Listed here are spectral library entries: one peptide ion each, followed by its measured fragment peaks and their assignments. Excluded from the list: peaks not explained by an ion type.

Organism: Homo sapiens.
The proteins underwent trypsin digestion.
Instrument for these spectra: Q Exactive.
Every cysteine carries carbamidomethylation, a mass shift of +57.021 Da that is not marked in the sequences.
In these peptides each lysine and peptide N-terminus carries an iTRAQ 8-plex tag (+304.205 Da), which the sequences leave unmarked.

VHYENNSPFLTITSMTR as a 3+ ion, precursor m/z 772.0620
(102.055,76) <E immonium>
(110.072,1000) <H immonium>
(136.076,428) <Y immonium>
(158.092,108) <y1-NH3>
(175.119,438) <y1>
(217.134,213) <int PF-CO>
(245.128,151) <int PF>
(271.172,240) <b2²⁺>
(352.703,85) <b3²⁺>
(376.285,84) <a1>
(404.277,496) <b1>
(417.233,121) <b4²⁺>
(474.246,114) <b5²⁺>
(513.341,118) <a2>
(531.268,164) <b6²⁺>
(541.337,293) <b2>
(565.778,162) <b7-H2O²⁺>
(574.785,112) <b7²⁺>
(595.287,233) <y5>
(708.372,174) <y6>
(809.419,288) <y7>
(922.502,206) <y8>
(1069.567,85) <y9>
(1166.626,224) <y10>
Posterior probability: 0.99

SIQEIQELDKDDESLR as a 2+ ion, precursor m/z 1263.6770
(175.118,1000) <y1>
(288.203,193) <y2>
(305.210,733) <intact tag>
(392.242,815) <b1>
(504.281,590) <y4>
(505.327,130) <b2>
(619.304,531) <y5>
(633.389,428) <b3>
(762.428,582) <b4>
(875.522,216) <b5>
(1166.625,228) <y7>
(1360.725,213) <b9>
Posterior probability: 0.99

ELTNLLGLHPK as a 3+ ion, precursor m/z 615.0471
(102.055,66) <E immonium>
(110.072,1000) <H immonium>
(274.688,44) <y2²⁺>
(305.209,253) <intact tag>
(434.250,123) <b1>
(451.315,569) <y1>
(548.368,370) <y2>
(762.426,145) <b4>
(875.512,104) <b5>
(1045.616,99) <b7>
Posterior probability: 0.99

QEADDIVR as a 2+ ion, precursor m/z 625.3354
(158.092,190) <y1-NH3>
(175.119,1000) <y1>
(257.161,139) <y2-NH3>
(387.272,617) <y3>
(433.269,289) <b1>
(502.299,456) <y4>
(562.312,131) <b2>
(617.326,152) <y5>
(688.359,266) <y6>
(748.373,164) <b4>
(817.403,189) <y7>
(863.402,349) <b5>
Posterior probability: 0.99

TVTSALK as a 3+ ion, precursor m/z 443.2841
(305.209,173) <intact tag>
(406.257,367) <b1>
(451.315,1000) <y1>
(477.332,60) <a2>
(487.316,118) <b2-H2O>
(505.326,242) <b2>
(564.401,230) <y2>
(588.363,145) <b3-H2O>
(606.377,54) <b3>
(635.438,49) <y3>
(675.395,217) <b4-H2O>
(693.407,87) <b4>
(746.434,67) <b5-H2O>
(764.445,62) <b5>
Posterior probability: 0.99

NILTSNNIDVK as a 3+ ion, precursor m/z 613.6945
(305.209,261) <intact tag>
(419.251,863) <b1>
(451.315,1000) <y1>
(504.341,248) <a2>
(532.336,867) <b2>
(550.384,363) <y2>
(645.423,485) <b3>
(665.410,470) <y3>
(728.458,125) <b4-H2O>
(746.468,139) <b4>
(947.547,104) <b6>
(1061.577,163) <b7>
Posterior probability: 0.99